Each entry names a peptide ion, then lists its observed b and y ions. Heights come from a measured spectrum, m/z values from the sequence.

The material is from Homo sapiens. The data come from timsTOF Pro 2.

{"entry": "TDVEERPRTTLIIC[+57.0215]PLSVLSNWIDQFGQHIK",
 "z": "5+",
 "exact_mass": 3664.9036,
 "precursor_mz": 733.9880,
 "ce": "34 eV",
 "ions": {"525.314": [36, "y4"], "582.336": [40, "y5"], "636.330": [62, "y10²⁺"], "706.381": [88, "b12²⁺"], "729.404": [39, "y6"], "730.337": [58, "b6"], "736.868": [50, "y12²⁺"], "762.923": [67, "b13²⁺"], "793.410": [63, "y13²⁺"], "842.938": [100, "b14²⁺"], "842.944": [42, "y14²⁺"], "886.460": [66, "y15²⁺"], "943.002": [47, "y16²⁺"], "972.490": [47, "y8"], "983.490": [26, "b8"], "991.522": [71, "b17²⁺"], "991.528": [47, "y17²⁺"], "1041.057": [48, "b18²⁺"], "1085.574": [33, "y9"], "1184.628": [18, "y20²⁺"], "1271.653": [46, "y10"]}}

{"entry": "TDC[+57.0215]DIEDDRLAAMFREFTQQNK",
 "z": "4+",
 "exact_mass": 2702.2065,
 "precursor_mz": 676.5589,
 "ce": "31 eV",
 "ions": {"605.224": [63, "b5"], "664.824": [99, "y10²⁺"], "700.343": [100, "y11²⁺"], "792.404": [98, "y13²⁺"], "849.293": [56, "b7"], "870.454": [85, "y14²⁺"], "927.968": [95, "y15²⁺"], "1050.002": [68, "y17²⁺"], "1304.542": [7, "b11"]}}

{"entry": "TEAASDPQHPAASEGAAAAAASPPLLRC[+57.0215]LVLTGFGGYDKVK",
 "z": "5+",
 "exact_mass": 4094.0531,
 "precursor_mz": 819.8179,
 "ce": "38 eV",
 "ions": {"231.098": [45, "b2"], "302.135": [32, "b3"], "355.198": [58, "y6²⁺"], "373.172": [71, "b4"], "374.276": [45, "y3"], "460.204": [22, "b5"], "469.204": [4, "b9²⁺"], "485.753": [37, "y9²⁺"], "536.277": [53, "y10²⁺"], "575.231": [46, "b6"], "592.819": [5, "y11²⁺"], "632.284": [25, "b13²⁺"], "642.353": [29, "y12²⁺"], "672.284": [47, "b7"], "709.388": [34, "y6"], "725.316": [56, "b15²⁺"], "760.834": [48, "b16²⁺"], "766.409": [51, "y7"], "796.353": [44, "b17²⁺"], "831.871": [56, "b18²⁺"], "867.390": [45, "b19²⁺"], "902.908": [87, "b20²⁺"], "913.478": [11, "y8"], "913.503": [36, "y16²⁺"], "937.401": [11, "b9"], "938.427": [25, "b21²⁺"], "970.499": [37, "y9"], "981.943": [59, "b22²⁺"], "1018.572": [55, "y18²⁺"], "1067.098": [100, "y19²⁺"], "1071.547": [34, "y10"], "1110.614": [98, "y20²⁺"], "1146.133": [60, "y21²⁺"], "1176.528": [26, "b12"], "1181.651": [33, "y22²⁺"], "1184.631": [26, "y11"], "1217.170": [38, "y23²⁺"], "1252.688": [34, "y24²⁺"], "1283.699": [36, "y12"], "1392.603": [22, "b14"], "1396.783": [16, "y13"], "1495.792": [24, "y30²⁺"], "1520.661": [12, "b16"], "1591.698": [4, "b17"]}}

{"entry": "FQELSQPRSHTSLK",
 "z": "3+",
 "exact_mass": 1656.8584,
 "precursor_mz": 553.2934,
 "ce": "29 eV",
 "ions": {"276.134": [20, "b2"], "405.177": [45, "b3"], "463.264": [65, "y8²⁺"], "527.294": [58, "y9²⁺"], "570.810": [57, "y10²⁺"], "627.352": [46, "y11²⁺"], "691.873": [100, "y12²⁺"], "699.842": [32, "b12²⁺"], "755.902": [30, "y13²⁺"], "925.521": [32, "y8"]}}

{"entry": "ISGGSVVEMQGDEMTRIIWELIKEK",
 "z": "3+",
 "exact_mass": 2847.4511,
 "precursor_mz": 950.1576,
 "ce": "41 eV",
 "ions": {"404.250": [79, "y3"], "501.267": [52, "b6"], "600.335": [66, "b7"], "664.408": [100, "y10²⁺"], "729.378": [85, "b8"], "844.974": [77, "y13²⁺"], "860.418": [57, "b9"], "895.924": [86, "b17²⁺"], "902.487": [49, "y14²⁺"], "930.998": [79, "y15²⁺"], "945.540": [66, "y7"], "952.466": [66, "b18²⁺"], "995.027": [74, "y16²⁺"], "1060.548": [79, "y17²⁺"], "1125.069": [70, "y18²⁺"], "1174.603": [60, "y19²⁺"], "1224.137": [58, "y20²⁺"], "1267.653": [78, "y21²⁺"], "1296.164": [85, "y22²⁺"], "1324.675": [46, "y23²⁺"], "1327.810": [7, "y10"], "1368.191": [58, "y24²⁺"], "1420.608": [9, "b14"]}}

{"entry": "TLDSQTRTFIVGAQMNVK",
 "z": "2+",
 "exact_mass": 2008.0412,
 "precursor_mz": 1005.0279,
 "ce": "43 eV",
 "ions": {"360.224": [86, "y3"], "491.265": [99, "y4"], "619.323": [100, "y5"], "1050.521": [75, "b9"], "1163.605": [84, "b10"], "1262.674": [72, "b11"], "1390.733": [61, "b13"]}}